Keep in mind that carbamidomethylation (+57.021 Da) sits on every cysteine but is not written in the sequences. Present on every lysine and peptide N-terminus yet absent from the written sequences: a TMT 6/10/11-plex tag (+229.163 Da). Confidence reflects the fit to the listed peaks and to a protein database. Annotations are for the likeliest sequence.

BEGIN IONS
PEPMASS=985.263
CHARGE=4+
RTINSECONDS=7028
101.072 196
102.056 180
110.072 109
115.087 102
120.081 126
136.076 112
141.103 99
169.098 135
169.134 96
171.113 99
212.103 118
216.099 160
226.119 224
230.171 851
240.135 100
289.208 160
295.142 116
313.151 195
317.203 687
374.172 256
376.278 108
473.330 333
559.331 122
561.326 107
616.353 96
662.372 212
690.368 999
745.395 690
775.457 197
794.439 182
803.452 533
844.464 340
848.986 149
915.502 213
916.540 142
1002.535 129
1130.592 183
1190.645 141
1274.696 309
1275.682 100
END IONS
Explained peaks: {"y1": 376.278, "y2": 473.330, "b1": 317.203, "b3": 559.331, "b4": 616.353, "b5": 745.395, "b6": 844.464, "b7": 915.502, "b8": 1002.535, "b9": 1130.592, "a1": 289.208, "PNT-H2O internal": 295.142, "PNT internal": 313.151, "Imm-Q": 101.072, "Imm-E": 102.056, "cleaved tag": 230.171}
Peptide call: SLEGEVASQVPNTLNEVT[Phospho]PEKLDM[Oxidation]TNNPK
Conf.: uncertain, 55%
Could also be: SLEGEVASQVPNTLNEVTPEKLDM[Oxidation]T[Phospho]NNPK (outside chance, 15%); SLEGEVASQVPNT[Phospho]LNEVTPEKLDM[Oxidation]TNNPK (outside chance, 15%)
The peaks do not settle the modification site.
Protein match: Reticulon-3 (Rtn3, Q9ES97)
Protein positions: 529-557
Neutral mass: 3937.023 Da

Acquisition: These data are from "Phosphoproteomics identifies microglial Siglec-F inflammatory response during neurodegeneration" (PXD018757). The sample is from Mus musculus. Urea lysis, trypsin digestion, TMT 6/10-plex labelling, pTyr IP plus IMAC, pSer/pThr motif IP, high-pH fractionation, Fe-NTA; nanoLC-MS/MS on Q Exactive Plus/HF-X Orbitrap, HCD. Sample details: method: TMT labelled, phosphopeptide enrichment, LC-MS/MS. Digestion enzyme: trypsin. Fragmentation was carried out by HCD.